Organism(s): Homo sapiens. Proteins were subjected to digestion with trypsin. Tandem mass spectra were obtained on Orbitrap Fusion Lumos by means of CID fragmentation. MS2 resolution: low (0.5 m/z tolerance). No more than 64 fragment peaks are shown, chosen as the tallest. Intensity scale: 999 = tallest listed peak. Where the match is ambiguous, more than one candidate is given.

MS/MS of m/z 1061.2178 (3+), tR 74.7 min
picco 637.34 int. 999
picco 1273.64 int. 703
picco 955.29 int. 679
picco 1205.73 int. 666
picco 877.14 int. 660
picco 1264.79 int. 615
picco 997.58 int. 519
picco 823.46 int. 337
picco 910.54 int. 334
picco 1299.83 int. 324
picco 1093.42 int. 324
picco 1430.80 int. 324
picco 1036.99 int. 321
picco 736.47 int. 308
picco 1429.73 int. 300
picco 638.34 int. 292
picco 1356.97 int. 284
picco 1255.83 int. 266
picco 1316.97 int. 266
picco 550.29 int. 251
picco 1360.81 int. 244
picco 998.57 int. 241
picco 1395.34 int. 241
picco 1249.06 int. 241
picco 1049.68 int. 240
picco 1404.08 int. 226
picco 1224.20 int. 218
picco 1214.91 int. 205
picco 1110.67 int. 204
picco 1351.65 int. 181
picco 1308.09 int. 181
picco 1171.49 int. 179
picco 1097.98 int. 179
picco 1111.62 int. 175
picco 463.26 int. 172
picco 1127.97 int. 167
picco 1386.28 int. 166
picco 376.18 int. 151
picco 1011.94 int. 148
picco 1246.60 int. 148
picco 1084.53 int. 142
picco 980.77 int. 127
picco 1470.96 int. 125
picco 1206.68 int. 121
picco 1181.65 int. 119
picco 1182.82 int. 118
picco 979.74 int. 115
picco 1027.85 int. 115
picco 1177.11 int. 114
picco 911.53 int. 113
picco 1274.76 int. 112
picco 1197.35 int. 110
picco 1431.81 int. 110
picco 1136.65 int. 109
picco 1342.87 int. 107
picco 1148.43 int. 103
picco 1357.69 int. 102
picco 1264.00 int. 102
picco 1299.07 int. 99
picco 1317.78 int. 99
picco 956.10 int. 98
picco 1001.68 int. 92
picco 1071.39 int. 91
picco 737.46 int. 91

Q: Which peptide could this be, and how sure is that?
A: IEVQDTSGGTTALRPSASTQALSSSVSSSK(tmt) 99%

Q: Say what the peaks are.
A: y1 376.18; y2 463.26; y3 550.29; y4 637.34; y4 M+1 638.34; y5 736.47; y5 M+1 737.46; y6 823.46; y16²⁺ 877.14; y7 910.54; y7 M+1 911.53; y17²⁺ 955.29; y28³⁺ 980.77; y8 997.58; y8 M+1 998.57; b21²⁺ 1036.99; b22²⁺ 1093.42; y9 1110.67; y9 M+1 1111.62; b23²⁺ 1136.65; y21²⁺ 1148.43; y22²⁺ 1177.11; y10 1181.65; b13 1273.64; b13 M+1 1274.76; y25²⁺ 1299.07; b27²⁺ 1316.97; y26²⁺ 1356.97; b14 1429.73; b14 M+1 1430.80

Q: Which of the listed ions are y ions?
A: y1, y2, y3, y4, y5, y6, y7, y8, y9, y10, y16, y17, y21, y22, y25, y26 and y28.

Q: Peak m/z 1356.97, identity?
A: For m/z 1356.97, the assignment is y26²⁺: the last 26 residues (DTSGGTTALRPSASTQALSSSVSSSK), charge 2+.

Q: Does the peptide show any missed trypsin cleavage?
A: None.

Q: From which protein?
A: DNA damage-binding protein 1 (DDB1, Q16531), residues 740 to 769.